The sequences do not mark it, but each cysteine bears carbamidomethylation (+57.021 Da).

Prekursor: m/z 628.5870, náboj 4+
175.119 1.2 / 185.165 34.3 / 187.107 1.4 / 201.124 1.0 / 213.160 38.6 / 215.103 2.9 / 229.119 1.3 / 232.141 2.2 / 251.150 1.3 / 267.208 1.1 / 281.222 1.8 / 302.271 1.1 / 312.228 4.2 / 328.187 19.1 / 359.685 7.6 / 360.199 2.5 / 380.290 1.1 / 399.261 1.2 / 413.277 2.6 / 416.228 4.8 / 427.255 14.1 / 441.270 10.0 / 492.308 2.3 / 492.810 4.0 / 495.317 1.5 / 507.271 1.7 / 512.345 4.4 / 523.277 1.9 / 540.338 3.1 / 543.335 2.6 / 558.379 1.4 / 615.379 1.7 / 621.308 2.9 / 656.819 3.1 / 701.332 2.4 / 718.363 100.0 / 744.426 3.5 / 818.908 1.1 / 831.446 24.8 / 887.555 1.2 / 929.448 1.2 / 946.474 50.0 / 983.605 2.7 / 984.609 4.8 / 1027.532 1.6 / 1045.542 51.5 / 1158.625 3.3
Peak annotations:
mz,ion
615.379,y6
744.426,y7 +E
251.150,b2 +HI
656.819,b11++
201.124,y2-NH3
818.908,b15-H2O++
Ranking:
1. HIFCEKPIATDLAGTIEAVQVAK (0.60)
2. something unlisted (0.40)
Probably co-isolated: VLVDLPNFQGR (2+), giving y1 175.119, b2 213.160, y2 232.141, b3 312.228, y3 360.199, b4 427.255, y4 507.271, b5 540.338, y5 621.308, y6 718.363, y7 831.446, y8 946.474, y9 1045.542, y10 1158.625

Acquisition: The sample originates from Ectocarpus siliculosus. Experimental condition: strain: Ec32; material: histones from isolated nuclei; extract: acid-extracted histones, SDS-PAGE gel band, protease digest. Cleaved with trypsin. For these measurements the instrument was Q Exactive HF-X and fragmentation was done by HCD.